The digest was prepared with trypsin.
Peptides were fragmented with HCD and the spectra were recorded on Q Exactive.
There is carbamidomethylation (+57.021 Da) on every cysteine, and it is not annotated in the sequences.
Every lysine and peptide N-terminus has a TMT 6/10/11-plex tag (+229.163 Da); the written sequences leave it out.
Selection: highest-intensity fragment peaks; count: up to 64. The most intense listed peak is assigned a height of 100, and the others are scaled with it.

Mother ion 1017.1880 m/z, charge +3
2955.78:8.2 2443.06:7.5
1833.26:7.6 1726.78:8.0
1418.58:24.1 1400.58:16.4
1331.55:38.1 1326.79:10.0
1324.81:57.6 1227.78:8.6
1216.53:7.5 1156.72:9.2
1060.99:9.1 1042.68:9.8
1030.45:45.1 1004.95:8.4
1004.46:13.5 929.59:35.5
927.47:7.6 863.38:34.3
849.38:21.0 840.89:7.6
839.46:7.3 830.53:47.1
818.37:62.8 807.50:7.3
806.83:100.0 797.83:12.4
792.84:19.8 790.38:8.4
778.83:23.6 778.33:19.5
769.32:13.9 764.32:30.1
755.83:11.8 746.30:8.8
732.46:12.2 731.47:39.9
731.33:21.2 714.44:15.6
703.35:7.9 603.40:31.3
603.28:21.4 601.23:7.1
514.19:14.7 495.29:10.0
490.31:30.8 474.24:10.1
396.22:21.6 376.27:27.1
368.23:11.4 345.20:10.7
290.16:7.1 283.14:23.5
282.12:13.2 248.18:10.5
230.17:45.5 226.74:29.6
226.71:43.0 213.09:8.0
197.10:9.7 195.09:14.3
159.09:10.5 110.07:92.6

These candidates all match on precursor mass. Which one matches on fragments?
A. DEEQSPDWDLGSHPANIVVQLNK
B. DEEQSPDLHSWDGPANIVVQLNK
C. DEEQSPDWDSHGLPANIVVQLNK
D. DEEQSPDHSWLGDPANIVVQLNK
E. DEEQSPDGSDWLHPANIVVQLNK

Answer: C
Ion types: b and y; matched: 21 for A, 19 for B, 24 for C, 19 for D and 19 for E.

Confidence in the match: 99%
Peak identities: 110.07 immonium H | 159.09 immonium W | 195.09 internal HG | 213.09 internal PD | 230.17 cleaved tag | 282.12 internal SHG | 283.14 internal PAN | 345.20 b1 | 376.27 y1 | 396.22 internal LPAN | 474.24 b2 | 490.31 y2 | 495.29 internal PANIV | 514.19 internal PDWD | 601.23 internal PDWDS | 603.28 b3 | 603.40 y3 | 703.35 a4 | 714.44 y4-NH3 | 731.33 b4 | 731.47 y4 | 732.46 y4 isotope | 769.32 b11-H2O^2 | 778.33 b11^2 | 778.83 b11^2 isotope | 790.38 a5 | 797.83 b12-H2O^2 | 806.83 b12^2 | 818.37 b5 | 830.53 y5 | 863.38 b13^2 | 929.59 y6 | 1004.46 b16^2 | 1004.95 b16^2 isotope | 1030.45 b7 | 1042.68 y7 | 1060.99 b17^2 | 1156.72 y8 | 1216.53 b8 | 1227.78 y9 | 1324.81 y10 | 1331.55 b9 | 1400.58 b10-H2O | 1418.58 b10